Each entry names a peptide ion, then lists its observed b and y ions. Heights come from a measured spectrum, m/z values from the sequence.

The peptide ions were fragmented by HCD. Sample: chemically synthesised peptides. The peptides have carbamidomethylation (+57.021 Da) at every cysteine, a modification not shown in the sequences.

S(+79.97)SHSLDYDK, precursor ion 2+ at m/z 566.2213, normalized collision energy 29
mass_to_charge: 147.113 h: 38 annotation: y1, mass_to_charge: 262.140 h: 22 annotation: y2, mass_to_charge: 392.097 h: 5 annotation: b3,
mass_to_charge: 425.203 h: 50 annotation: y3, mass_to_charge: 439.206 h: 43 annotation: y7^2, mass_to_charge: 482.722 h: 12 annotation: y8^2,
mass_to_charge: 540.230 h: 12 annotation: y4, mass_to_charge: 653.314 h: 13 annotation: y5, mass_to_charge: 707.240 h: 9 annotation: b6,
mass_to_charge: 740.346 h: 100 annotation: y6, mass_to_charge: 985.330 h: 3 annotation: b8

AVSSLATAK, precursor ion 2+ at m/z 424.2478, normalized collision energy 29
mass_to_charge: 147.113 h: 9 annotation: y1, mass_to_charge: 171.113 h: 29 annotation: b2, mass_to_charge: 218.150 h: 7 annotation: y2,
mass_to_charge: 258.145 h: 3 annotation: b3, mass_to_charge: 319.198 h: 13 annotation: y3, mass_to_charge: 390.235 h: 12 annotation: y4,
mass_to_charge: 503.319 h: 12 annotation: y5, mass_to_charge: 590.351 h: 15 annotation: y6, mass_to_charge: 677.383 h: 100 annotation: y7,
mass_to_charge: 776.451 h: 3 annotation: y8

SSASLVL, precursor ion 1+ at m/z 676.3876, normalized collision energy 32
mass_to_charge: 175.071 h: 34 annotation: b2, mass_to_charge: 231.170 h: 41 annotation: y2, mass_to_charge: 246.108 h: 46 annotation: b3,
mass_to_charge: 333.140 h: 98 annotation: b4, mass_to_charge: 446.225 h: 100 annotation: b5, mass_to_charge: 545.293 h: 39 annotation: b6

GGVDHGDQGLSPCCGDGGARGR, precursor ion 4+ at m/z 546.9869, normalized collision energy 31
mass_to_charge: 175.119 h: 1 annotation: y1, mass_to_charge: 232.140 h: 1 annotation: y2, mass_to_charge: 287.164 h: 15 annotation: y6^2,
mass_to_charge: 355.815 h: 3 annotation: y10^3, mass_to_charge: 373.189 h: 5 annotation: y8^2, mass_to_charge: 388.166 h: 48 annotation: y11^3,
mass_to_charge: 412.170 h: 1 annotation: b9^2, mass_to_charge: 417.177 h: 13 annotation: y12^3, mass_to_charge: 453.204 h: 14 annotation: y9^2,
mass_to_charge: 466.204 h: 2 annotation: b5, mass_to_charge: 468.712 h: 2 annotation: b10^2, mass_to_charge: 512.228 h: 6 annotation: b11^2,
mass_to_charge: 533.219 h: 22 annotation: y10^2, mass_to_charge: 573.322 h: 11 annotation: y6, mass_to_charge: 581.746 h: 100 annotation: y11^2,
mass_to_charge: 625.262 h: 42 annotation: y12^2, mass_to_charge: 638.253 h: 4 annotation: b7, mass_to_charge: 681.804 h: 3 annotation: y13^2,
mass_to_charge: 688.349 h: 1 annotation: y7, mass_to_charge: 710.314 h: 5 annotation: y14^2, mass_to_charge: 766.311 h: 4 annotation: b8,
mass_to_charge: 823.333 h: 21 annotation: b9, mass_to_charge: 936.417 h: 9 annotation: b10, mass_to_charge: 1023.449 h: 7 annotation: b11

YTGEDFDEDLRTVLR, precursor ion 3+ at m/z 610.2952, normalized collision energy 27
mass_to_charge: 175.119 h: 4 annotation: y1, mass_to_charge: 265.118 h: 25 annotation: b2, mass_to_charge: 379.256 h: 16 annotation: y6^2,
mass_to_charge: 436.769 h: 2 annotation: y7^2, mass_to_charge: 451.182 h: 2 annotation: b4, mass_to_charge: 488.319 h: 1 annotation: y4,
mass_to_charge: 501.291 h: 7 annotation: y8^2, mass_to_charge: 558.804 h: 7 annotation: y9^2, mass_to_charge: 566.209 h: 1 annotation: b5,
mass_to_charge: 632.338 h: 14 annotation: y10^2, mass_to_charge: 689.852 h: 18 annotation: y11^2, mass_to_charge: 754.373 h: 7 annotation: y12^2,
mass_to_charge: 757.504 h: 2 annotation: y6, mass_to_charge: 782.884 h: 100 annotation: y13^2, mass_to_charge: 833.408 h: 32 annotation: y14^2

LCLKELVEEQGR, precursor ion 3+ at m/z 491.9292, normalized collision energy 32
mass_to_charge: 175.119 h: 6 annotation: y1, mass_to_charge: 232.140 h: 15 annotation: y2, mass_to_charge: 274.122 h: 30 annotation: b2,
mass_to_charge: 322.675 h: 2 annotation: b5^2, mass_to_charge: 359.180 h: 1 annotation: y6^2, mass_to_charge: 360.199 h: 28 annotation: y3,
mass_to_charge: 379.217 h: 5 annotation: b6^2, mass_to_charge: 387.206 h: 7 annotation: b3, mass_to_charge: 489.242 h: 47 annotation: y4,
mass_to_charge: 515.301 h: 3 annotation: b4, mass_to_charge: 544.291 h: 15 annotation: y9^2, mass_to_charge: 600.833 h: 10 annotation: y10^2,
mass_to_charge: 618.284 h: 100 annotation: y5, mass_to_charge: 644.344 h: 22 annotation: b5, mass_to_charge: 680.848 h: 26 annotation: y11^2,
mass_to_charge: 717.353 h: 25 annotation: y6, mass_to_charge: 757.428 h: 27 annotation: b6, mass_to_charge: 830.437 h: 15 annotation: y7,
mass_to_charge: 856.496 h: 5 annotation: b7, mass_to_charge: 959.479 h: 22 annotation: y8, mass_to_charge: 1087.574 h: 6 annotation: y9

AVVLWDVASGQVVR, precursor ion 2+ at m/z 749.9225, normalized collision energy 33
mass_to_charge: 171.113 h: 52 annotation: b2, mass_to_charge: 175.119 h: 15 annotation: y1, mass_to_charge: 270.181 h: 100 annotation: b3,
mass_to_charge: 274.187 h: 6 annotation: y2, mass_to_charge: 373.256 h: 5 annotation: y3, mass_to_charge: 383.265 h: 19 annotation: b4,
mass_to_charge: 501.314 h: 3 annotation: y4, mass_to_charge: 558.336 h: 20 annotation: y5, mass_to_charge: 569.345 h: 7 annotation: b5,
mass_to_charge: 645.368 h: 35 annotation: y6, mass_to_charge: 684.372 h: 5 annotation: b6, mass_to_charge: 716.405 h: 58 annotation: y7,
mass_to_charge: 783.440 h: 2 annotation: b7, mass_to_charge: 815.473 h: 40 annotation: y8, mass_to_charge: 930.500 h: 79 annotation: y9,
mass_to_charge: 1116.580 h: 75 annotation: y10, mass_to_charge: 1229.664 h: 22 annotation: y11, mass_to_charge: 1328.732 h: 6 annotation: y12

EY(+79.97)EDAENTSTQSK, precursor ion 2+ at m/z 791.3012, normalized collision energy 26
mass_to_charge: 147.113 h: 9 annotation: y1, mass_to_charge: 234.145 h: 34 annotation: y2, mass_to_charge: 362.203 h: 19 annotation: y3,
mass_to_charge: 373.080 h: 32 annotation: b2, mass_to_charge: 463.251 h: 31 annotation: y4, mass_to_charge: 502.122 h: 16 annotation: b3,
mass_to_charge: 550.283 h: 60 annotation: y5, mass_to_charge: 605.265 h: 1 annotation: y11^2, mass_to_charge: 617.149 h: 13 annotation: b4,
mass_to_charge: 651.331 h: 51 annotation: y6, mass_to_charge: 688.186 h: 18 annotation: b5, mass_to_charge: 726.780 h: 1 annotation: y12^2,
mass_to_charge: 765.374 h: 100 annotation: y7, mass_to_charge: 817.229 h: 14 annotation: b6, mass_to_charge: 894.416 h: 87 annotation: y8,
mass_to_charge: 931.272 h: 6 annotation: b7, mass_to_charge: 965.453 h: 43 annotation: y9, mass_to_charge: 1032.319 h: 7 annotation: b8,
mass_to_charge: 1080.480 h: 53 annotation: y10, mass_to_charge: 1209.523 h: 43 annotation: y11, mass_to_charge: 1348.458 h: 3 annotation: b11,
mass_to_charge: 1452.553 h: 1 annotation: y12

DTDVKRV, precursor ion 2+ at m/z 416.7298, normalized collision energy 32
mass_to_charge: 118.086 h: 8 annotation: y1, mass_to_charge: 217.082 h: 23 annotation: b2, mass_to_charge: 251.179 h: 31 annotation: y4^2,
mass_to_charge: 274.187 h: 13 annotation: y2, mass_to_charge: 308.692 h: 23 annotation: y5^2, mass_to_charge: 332.109 h: 13 annotation: b3,
mass_to_charge: 358.190 h: 13 annotation: b6^2, mass_to_charge: 359.216 h: 33 annotation: y6^2, mass_to_charge: 402.282 h: 68 annotation: y3,
mass_to_charge: 501.351 h: 65 annotation: y4, mass_to_charge: 616.378 h: 100 annotation: y5, mass_to_charge: 715.373 h: 1 annotation: b6,
mass_to_charge: 717.425 h: 6 annotation: y6